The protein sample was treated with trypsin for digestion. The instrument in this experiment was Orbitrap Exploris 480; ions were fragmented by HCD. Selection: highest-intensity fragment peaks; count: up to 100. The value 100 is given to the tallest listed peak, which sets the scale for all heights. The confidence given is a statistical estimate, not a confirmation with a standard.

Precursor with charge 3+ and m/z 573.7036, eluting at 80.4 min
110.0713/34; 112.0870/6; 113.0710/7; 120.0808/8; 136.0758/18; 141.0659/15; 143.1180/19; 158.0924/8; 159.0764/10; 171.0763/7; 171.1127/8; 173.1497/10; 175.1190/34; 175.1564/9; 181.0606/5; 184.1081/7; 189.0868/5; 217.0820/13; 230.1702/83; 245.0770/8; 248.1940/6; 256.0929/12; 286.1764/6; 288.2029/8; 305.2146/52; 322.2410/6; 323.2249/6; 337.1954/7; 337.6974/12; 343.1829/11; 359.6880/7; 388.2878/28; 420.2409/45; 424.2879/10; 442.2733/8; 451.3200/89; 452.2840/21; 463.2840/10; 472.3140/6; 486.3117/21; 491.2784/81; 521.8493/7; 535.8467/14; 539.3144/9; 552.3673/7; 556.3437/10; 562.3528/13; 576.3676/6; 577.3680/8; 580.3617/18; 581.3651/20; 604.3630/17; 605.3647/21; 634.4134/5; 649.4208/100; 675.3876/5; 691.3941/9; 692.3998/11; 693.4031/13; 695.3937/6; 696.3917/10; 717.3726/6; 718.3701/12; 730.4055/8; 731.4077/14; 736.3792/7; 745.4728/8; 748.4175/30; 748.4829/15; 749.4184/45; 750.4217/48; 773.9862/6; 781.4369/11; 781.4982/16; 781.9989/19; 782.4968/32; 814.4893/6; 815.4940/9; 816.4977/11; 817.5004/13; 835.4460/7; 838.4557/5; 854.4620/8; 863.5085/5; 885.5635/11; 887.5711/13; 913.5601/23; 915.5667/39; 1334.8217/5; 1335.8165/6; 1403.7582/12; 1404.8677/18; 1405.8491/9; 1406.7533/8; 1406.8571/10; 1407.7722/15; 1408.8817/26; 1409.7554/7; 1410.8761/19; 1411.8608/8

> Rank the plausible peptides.
#1 (+304.21)-FSK(+304.21)VPTK(+304.21) | 99%

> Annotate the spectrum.
451.3200: y1 +K(+304.21), 552.3673: y2 +T, 649.4208: y3 +P, 748.4829: y4 +V, 634.4134: y6 2+ +SK(+304.21), 452.2840: b1 +(+304.21)-F, 539.3144: b2 +S, 486.3117: b3 2+ +K(+304.21), 535.8467: b4 2+ +V, 424.2879: a1, 120.0808: imm(F), 305.2146: whole tag

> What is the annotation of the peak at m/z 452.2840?
That's b1 at m/z 452.2840, in other words the first residue (F), charge 1+.

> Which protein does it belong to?
ATPase GET3 (GET3, O43681), residues 87 to 93.

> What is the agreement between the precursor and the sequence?
The expected m/z is 573.7044, making the error -1.3 ppm.